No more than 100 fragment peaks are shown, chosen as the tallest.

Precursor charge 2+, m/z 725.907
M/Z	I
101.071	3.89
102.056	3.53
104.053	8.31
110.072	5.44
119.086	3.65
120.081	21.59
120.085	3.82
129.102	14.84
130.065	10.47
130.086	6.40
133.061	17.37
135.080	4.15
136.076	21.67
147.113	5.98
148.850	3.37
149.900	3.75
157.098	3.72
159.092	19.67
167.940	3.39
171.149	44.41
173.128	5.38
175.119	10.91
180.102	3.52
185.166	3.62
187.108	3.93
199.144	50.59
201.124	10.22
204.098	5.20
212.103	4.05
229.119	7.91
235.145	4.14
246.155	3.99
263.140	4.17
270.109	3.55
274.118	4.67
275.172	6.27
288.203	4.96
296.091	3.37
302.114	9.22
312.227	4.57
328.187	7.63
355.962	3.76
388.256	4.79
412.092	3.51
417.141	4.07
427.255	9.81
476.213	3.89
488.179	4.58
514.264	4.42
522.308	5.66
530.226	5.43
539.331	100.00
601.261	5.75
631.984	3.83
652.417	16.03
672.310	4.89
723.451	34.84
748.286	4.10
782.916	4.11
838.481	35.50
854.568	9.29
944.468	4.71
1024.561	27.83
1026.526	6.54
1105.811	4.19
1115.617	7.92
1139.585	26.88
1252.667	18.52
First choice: VVLDWDALPPVAR [very strong]
Monoisotopic mass: 1449.7980 Da
Share of listed intensity explained: 63%
Backbone bonds with an ion: 9 of 12
Source protein: Possible exported protein (Rv0633c, P96923)
Assignments:
  159.092 imm W
  171.149 a2
  175.119 y1
  199.144 b2
  201.124 internal LD-CO
  229.119 internal LD
  246.155 y2
  274.118 internal DW-CO
  302.114 internal DW
  312.227 b3
  328.187 internal VLD
  417.141 internal DWD
  427.255 b4
  488.179 internal DWDA
  514.264 internal VLDW
  522.308 y5-NH3
  530.226 internal LDWD
  539.331 y5
  652.417 y6
  723.451 y7
  838.481 y8
  1024.561 y9
  1139.585 y10
  1252.667 y11

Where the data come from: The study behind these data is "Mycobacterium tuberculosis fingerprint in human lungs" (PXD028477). The study's record names Homo sapiens and Mycobacterium tuberculosis H37Rv. Conditions of this sample: material: exhaled breath condensate; extract: total protein, trypsin digest. Protease: trypsin. The mass spectrometer used for acquisition was Q Exactive HF-X.